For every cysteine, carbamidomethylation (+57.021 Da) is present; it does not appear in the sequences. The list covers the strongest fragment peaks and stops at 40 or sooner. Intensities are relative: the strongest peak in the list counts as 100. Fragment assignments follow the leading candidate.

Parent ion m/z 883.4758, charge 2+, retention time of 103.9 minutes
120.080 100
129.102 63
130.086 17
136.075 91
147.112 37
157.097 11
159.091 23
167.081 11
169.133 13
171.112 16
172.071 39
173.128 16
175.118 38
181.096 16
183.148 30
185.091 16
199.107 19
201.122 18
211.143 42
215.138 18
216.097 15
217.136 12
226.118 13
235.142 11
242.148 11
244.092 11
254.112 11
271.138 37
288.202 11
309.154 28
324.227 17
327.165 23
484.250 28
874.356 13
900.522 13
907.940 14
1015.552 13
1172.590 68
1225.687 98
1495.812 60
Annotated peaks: 175.118 = y1+ +R | 484.250 = y4+ +PPD | 1172.590 = y10+ | 1495.812 = y13+ +PLL | 172.071 = b2+ +NG | 271.138 = b3+ +V | 254.112 = b3-NH3+ | 324.227 = internal-PLL | 136.075 = immonium Y
Best match: NGVPLLPELYSVPPDR (moderate)
Observed mass: 1764.937 Da

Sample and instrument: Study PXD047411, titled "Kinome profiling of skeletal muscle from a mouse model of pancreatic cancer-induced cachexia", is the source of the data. The sample is from Mus musculus. Experimental condition: strain: C57BL/6J; material: quadriceps muscle; extract: multiplexed kinase inhibitor bead enrichment. The proteins underwent trypsin digestion. Fragmentation by HCD; spectra measured on Q Exactive HF.